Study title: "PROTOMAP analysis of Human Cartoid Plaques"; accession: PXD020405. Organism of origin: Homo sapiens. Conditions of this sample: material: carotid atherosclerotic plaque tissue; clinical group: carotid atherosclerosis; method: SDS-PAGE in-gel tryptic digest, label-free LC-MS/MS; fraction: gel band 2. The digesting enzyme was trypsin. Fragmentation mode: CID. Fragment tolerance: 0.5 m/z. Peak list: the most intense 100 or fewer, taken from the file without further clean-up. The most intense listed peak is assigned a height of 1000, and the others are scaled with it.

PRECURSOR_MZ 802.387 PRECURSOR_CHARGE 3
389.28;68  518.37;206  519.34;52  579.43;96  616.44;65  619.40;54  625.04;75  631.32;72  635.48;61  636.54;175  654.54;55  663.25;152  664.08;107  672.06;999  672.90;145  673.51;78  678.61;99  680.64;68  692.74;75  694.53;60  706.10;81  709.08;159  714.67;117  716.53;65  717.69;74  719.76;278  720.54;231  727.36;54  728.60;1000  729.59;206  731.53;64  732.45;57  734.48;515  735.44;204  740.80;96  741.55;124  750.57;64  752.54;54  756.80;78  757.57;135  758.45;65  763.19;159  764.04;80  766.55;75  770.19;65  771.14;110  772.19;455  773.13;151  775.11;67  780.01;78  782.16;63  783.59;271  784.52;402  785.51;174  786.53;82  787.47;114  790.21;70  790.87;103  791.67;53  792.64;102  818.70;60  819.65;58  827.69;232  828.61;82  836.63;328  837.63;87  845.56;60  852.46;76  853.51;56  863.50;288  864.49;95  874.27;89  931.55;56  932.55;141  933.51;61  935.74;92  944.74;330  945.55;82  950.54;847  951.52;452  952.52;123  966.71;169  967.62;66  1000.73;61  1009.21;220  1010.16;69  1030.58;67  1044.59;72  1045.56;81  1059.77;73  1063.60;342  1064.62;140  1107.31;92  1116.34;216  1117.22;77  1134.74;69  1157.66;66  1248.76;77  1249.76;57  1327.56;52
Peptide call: KGC[Carbamidomethyl]QQGQGAEINAISEN[Deamidated]TETLR - 0.98
Modified residues: carbamidomethylation on C3 and deamidation on N17 | Elemental formula: C96H161N31O39S | Share of listed intensity explained: 58% | Backbone bonds with an ion: 15 of 21 | From protein: Thrombospondin-2 (THBS2, P35442) | Residues: 224-245 | Organism: Homo sapiens | Residues the ladder does not order: K1-C3, Q5-G6, G8-E10, T20-L21
Fragment ions: b14++ = 728.60; b13++ = 672.06; y8 = 950.54; y6 = 734.48; b15++ = 772.19; y8 isotope = 951.52; y9 = 1063.60; b18++ = 944.74; b16++ = 836.63; y7 = 863.50; b16-H2O++ = 827.69; b19++ = 1009.21; b21++ = 1116.34; y4 = 518.37; y6 isotope = 735.44; b12++ = 636.54; y18++ = 966.71; y8-H2O = 932.55; y9 isotope = 1064.62; b7 = 787.47; b11++ = 579.43; y7 isotope = 864.49; b18-H2O++ = 935.74; b21-H2O++ = 1107.31; y16++ = 874.27; y9-H2O = 1045.56; y11 = 1248.76; y11++ = 625.04; b10 = 1044.59; y10 = 1134.74; y3 = 389.28; y19++ = 1030.58; b11 = 1157.66; y7-H2O = 845.56; y11 isotope = 1249.76; y5 = 619.40; y4 isotope = 519.34